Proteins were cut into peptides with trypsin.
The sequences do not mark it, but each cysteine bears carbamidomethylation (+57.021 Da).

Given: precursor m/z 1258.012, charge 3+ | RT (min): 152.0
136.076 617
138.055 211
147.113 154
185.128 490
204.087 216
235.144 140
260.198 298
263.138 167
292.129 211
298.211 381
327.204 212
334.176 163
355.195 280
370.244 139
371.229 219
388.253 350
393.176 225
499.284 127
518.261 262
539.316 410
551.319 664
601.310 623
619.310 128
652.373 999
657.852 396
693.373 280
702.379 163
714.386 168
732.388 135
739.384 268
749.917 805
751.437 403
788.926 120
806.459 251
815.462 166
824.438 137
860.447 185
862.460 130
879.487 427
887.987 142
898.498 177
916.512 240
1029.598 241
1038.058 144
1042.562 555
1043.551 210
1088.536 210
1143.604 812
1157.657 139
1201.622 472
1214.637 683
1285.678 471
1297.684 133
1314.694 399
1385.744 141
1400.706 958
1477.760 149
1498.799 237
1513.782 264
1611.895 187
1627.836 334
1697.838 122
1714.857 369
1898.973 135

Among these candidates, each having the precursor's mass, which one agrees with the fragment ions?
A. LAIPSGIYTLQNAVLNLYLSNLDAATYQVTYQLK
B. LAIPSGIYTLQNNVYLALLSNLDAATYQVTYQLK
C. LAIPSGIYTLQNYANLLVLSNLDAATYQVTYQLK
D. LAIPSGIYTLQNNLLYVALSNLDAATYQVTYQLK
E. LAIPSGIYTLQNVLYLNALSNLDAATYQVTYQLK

LAIPSGIYTLQNNLLYVALSNLDAATYQVTYQLK, option D.

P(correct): 0.98
Peaks accounted for: 136.076 -> immonium Y, 147.113 -> y1, 185.128 -> b2, 235.144 -> YV-CO internal, 260.198 -> y2, 263.138 -> YV internal, 292.129 -> YQ internal, 298.211 -> b3, 334.176 -> GIY internal, 355.195 -> IPSG internal, 370.244 -> y3-H2O, 371.229 -> y3-NH3, 388.253 -> y3, 393.176 -> TYQ internal, 518.261 -> PSGIY internal, 539.316 -> b6, 551.319 -> y4, 619.310 -> PSGIYT internal, 652.373 -> y5, 751.437 -> y6, 815.462 -> b8, 862.460 -> y7-NH3, 879.487 -> y7, 898.498 -> b9-H2O, 916.512 -> b9, 1029.598 -> b10, 1042.562 -> y8, 1143.604 -> y9, 1157.657 -> b11, 1214.637 -> y10, 1285.678 -> y11, 1385.744 -> b13, 1400.706 -> y12, 1498.799 -> b14, 1513.782 -> y13, 1611.895 -> b15, 1627.836 -> y14, 1697.838 -> y15-NH3, 1714.857 -> y15, 1898.973 -> y17